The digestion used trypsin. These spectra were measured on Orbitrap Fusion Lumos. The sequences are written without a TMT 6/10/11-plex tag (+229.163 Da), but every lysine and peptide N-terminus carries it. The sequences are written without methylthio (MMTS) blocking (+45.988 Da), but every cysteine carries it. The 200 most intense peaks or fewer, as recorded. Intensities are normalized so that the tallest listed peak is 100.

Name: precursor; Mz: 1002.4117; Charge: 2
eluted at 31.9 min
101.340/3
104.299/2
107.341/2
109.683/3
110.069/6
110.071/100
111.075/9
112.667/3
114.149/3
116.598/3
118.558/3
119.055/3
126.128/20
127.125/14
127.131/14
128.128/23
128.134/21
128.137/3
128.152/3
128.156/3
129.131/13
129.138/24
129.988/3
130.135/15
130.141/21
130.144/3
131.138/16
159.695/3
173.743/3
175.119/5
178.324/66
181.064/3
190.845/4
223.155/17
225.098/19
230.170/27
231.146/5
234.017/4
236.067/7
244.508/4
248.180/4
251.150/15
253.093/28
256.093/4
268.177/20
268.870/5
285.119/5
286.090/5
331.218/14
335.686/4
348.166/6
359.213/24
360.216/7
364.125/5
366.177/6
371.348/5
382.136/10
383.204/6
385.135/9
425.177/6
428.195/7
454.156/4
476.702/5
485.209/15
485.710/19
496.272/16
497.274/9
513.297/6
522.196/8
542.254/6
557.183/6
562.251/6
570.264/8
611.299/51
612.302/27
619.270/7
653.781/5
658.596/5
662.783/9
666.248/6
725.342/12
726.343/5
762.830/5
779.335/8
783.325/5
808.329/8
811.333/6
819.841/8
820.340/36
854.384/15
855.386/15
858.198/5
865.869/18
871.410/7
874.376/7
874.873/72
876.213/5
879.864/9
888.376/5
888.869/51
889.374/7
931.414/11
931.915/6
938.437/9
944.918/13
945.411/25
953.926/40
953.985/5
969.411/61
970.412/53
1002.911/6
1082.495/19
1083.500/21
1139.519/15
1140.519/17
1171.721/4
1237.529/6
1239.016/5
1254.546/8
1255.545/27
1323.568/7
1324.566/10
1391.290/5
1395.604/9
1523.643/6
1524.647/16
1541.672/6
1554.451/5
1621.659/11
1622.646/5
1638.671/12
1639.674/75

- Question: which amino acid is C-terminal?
  Leucine or isoleucine, symbol L/I.

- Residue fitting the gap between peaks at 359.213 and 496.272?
  That is a gap of 137.059, so it matches histidine (H) (residue mass 137.059).

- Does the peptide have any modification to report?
  Yes (phosphorylation on S10).

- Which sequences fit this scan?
  * EHDNEDLGDS[Phospho]AENHL	99%

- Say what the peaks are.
  110.071  imm. H
111.075  imm. H M+1
126.128  reporter
127.125  reporter
127.131  reporter
128.128  reporter
128.134  reporter
128.137  reporter
129.131  reporter
129.138  reporter
130.135  reporter
130.141  reporter
130.144  reporter
131.138  reporter
230.170  tag ion
251.150  y2-H2O
331.218  a1
359.213  b1
360.216  b1 M+1
366.177  y3-NH3
383.204  y3
496.272  b2
497.274  b2 M+1
570.264  b8++
611.299  b3
612.302  b3 M+1
725.342  b4
726.343  b4 M+1
854.384  b5
855.386  b5 M+1
969.411  b6
970.412  b6 M+1
1082.495  b7
1083.500  b7 M+1
1139.519  b8
1140.519  b8 M+1
1254.546  b9
1323.568  b10-H3PO4
1324.566  b10-H3PO4 M+1
1523.643  b12-H3PO4

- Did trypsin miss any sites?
  The peptide contains none.

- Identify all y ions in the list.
  y3.

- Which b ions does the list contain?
  b1, b2, b3, b4, b5, b6, b7, b8 and b9.

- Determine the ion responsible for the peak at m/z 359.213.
  m/z 359.213, ion b1, the first residue (E), charge 1+.